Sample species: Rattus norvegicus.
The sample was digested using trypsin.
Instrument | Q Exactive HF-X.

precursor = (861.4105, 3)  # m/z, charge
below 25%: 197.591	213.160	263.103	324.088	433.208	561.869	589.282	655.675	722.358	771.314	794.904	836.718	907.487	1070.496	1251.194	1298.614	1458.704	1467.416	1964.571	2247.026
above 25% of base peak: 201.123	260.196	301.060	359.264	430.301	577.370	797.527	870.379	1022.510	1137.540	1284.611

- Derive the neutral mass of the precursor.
  Neutral mass: 2581.210 Da; formula: (m/z − 1.00728) × 3.

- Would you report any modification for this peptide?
  The answer is no.

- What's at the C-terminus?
  Lysine, written K.

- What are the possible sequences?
  #1 SIVNNGHSFNVEFDDSQDFAVLK [very strong, 99%]

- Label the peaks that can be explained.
  b2 (201.123), internal IV (213.160), y2 (260.196), internal FD (263.103), y3 (359.264), y4 (430.301), internal DFAV (433.208), y5 (577.370), b7 (722.358), y8 (907.487), y9 (1022.510), b10 (1070.496), y10 (1137.540), y11 (1284.611), b12 (1298.614)

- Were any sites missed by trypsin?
  It has none.